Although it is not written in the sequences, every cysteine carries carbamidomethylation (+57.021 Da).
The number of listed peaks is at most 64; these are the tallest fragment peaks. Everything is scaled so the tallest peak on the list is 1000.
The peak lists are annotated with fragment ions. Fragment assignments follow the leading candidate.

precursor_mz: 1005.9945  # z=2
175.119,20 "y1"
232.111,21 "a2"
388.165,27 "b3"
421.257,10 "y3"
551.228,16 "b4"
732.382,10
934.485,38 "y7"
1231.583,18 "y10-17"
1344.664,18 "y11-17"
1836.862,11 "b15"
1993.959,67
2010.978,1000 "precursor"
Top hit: CVQYVLAQDRNNEVFR
Estimated confidence: 0.90
Modified residues: only the fixed ones | Error: +0.2 ppm | Backbone bonds with an ion: 5 of 15 | Species: Nematostella vectensis | Observed mass: 2009.974 Da | Residues whose order the peaks leave open: C1-Q3, V5-D9, R10-E13, V14-F15

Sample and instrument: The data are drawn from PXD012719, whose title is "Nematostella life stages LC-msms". The sample comes from Nematostella vectensis. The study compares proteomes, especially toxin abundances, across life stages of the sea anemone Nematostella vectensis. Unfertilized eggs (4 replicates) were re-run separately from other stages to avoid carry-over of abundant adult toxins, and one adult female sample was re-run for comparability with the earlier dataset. The digestion used trypsin. Instrument | Q Exactive. Multiply charged fragments may be listed at their singly charged m/z, since the data were charge-deconvoluted.